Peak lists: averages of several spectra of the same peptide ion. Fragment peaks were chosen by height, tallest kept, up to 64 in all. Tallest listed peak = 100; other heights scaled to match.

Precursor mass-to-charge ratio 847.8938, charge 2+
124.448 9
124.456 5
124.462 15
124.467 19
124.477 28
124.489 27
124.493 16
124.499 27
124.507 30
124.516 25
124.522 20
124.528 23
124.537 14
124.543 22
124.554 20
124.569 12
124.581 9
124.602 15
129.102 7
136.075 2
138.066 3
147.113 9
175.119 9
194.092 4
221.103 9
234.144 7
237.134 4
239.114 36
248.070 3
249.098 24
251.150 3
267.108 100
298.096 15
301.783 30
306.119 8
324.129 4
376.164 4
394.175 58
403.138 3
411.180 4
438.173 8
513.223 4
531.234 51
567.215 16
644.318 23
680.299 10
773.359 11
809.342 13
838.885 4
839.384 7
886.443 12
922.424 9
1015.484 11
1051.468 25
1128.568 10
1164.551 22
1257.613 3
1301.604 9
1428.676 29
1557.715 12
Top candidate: HEGNELELEIHC[+57.0215]SK, firm, 99%
PTMs: carbamidomethylation on C12 | Formula: C70H111N21O26S | Monoisotopic mass: 1693.7730 Da | Backbone bonds with an ion: 13 of 13 | Protein: tRNA pseudouridine synthase B (truB, P60340) | Location: 163-176 | Residues the ladder does not order: none
Ion assignments: 129.10 = y1-H2O, 147.11 = y1, 234.14 = y2, 239.11 = a2, 248.07 = internal-C[+57.0215]S, 249.10 = b2-H2O, 251.15 = internal-IH, 267.11 = b2, 298.10 = internal-HC[+57.0215], 306.12 = b3-H2O, 324.13 = b3, 376.16 = y3-H2O, 394.18 = y3, 411.18 = internal-IHC[+57.0215], 438.17 = b4, 513.22 = y4-H2O, 531.23 = y4, 567.22 = b5, 644.32 = y5, 680.30 = b6, 773.36 = y6, 809.34 = b7, 838.89 = parent-H2O^2, 839.38 = parent-NH3^2, 886.44 = y7, 922.42 = b8, 1015.48 = y8, 1051.47 = b9, 1128.57 = y9, 1164.55 = b10, 1257.61 = y10, 1301.60 = b11, 1428.68 = y12, 1557.72 = y13

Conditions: Sampled organism(s): Escherichia coli. The fragments were produced by HCD.